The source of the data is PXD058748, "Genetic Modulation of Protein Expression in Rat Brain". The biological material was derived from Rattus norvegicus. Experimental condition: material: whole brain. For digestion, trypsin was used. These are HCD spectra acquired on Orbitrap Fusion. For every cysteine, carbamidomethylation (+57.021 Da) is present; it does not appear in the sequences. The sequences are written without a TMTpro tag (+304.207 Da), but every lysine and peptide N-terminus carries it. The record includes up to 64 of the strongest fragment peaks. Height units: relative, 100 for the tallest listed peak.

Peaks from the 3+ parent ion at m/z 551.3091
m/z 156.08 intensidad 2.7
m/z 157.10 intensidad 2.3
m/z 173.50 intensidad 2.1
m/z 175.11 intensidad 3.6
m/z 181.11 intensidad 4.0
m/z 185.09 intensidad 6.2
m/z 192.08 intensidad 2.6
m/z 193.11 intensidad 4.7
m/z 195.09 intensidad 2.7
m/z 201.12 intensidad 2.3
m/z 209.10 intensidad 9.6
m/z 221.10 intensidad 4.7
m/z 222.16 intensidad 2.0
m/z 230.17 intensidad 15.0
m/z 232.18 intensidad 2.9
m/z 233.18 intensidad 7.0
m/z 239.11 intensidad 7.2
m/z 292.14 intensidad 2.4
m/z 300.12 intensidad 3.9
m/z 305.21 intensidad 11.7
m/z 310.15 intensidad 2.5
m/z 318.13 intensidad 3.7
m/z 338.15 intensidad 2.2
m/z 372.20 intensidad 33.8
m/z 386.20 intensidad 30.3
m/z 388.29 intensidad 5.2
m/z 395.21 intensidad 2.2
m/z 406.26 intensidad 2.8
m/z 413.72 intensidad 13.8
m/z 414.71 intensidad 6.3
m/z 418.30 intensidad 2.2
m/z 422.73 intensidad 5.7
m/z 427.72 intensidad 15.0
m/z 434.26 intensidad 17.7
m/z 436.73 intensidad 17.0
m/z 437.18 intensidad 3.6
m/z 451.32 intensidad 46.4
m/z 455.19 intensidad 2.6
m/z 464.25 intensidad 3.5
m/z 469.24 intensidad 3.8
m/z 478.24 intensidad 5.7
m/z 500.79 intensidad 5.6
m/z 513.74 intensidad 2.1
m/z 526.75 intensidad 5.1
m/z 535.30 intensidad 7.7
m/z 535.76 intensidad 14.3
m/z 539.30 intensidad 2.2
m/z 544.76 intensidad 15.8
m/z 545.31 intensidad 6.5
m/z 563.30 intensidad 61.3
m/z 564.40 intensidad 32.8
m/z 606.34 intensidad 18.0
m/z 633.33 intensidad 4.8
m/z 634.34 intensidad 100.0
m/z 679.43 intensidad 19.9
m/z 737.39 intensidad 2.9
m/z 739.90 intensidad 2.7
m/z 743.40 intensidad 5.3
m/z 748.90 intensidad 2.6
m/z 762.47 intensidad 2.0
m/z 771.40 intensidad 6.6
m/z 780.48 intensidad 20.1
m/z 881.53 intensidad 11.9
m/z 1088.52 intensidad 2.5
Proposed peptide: EEAHTTDLK
ID confidence: confident, 99%
PTMs: only the fixed ones | Monoisotopic mass: 1650.9074 Da | Precursor mass error: -1.2 ppm | Backbone bonds with an ion: 8 of 8 | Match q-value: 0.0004
Peaks accounted for:
634.34,b3+
563.30,b2+
451.32,y1+
564.40,y2+
386.20,b4++
780.48,y4+
679.43,y3+
606.34,a3+
434.26,b1+
436.73,b5++
544.76,b7++
427.72,b5-H2O++
535.76,b7-H2O++
881.53,y5+
305.21,cleaved tag
209.10,internal AH
535.30,a2+
239.11,internal HT
771.40,b4+
478.24,b6-H2O++
500.79,y6-H2O++
743.40,a4+
221.10,internal HT-H2O
181.11,internal AH-CO
300.12,internal TTD-H2O
318.13,internal TTD
406.26,a1+
455.19,internal HTTD
1088.52,b7+
310.15,internal AHT
292.14,internal AHT-H2O
338.15,internal EAH
762.47,y4-H2O+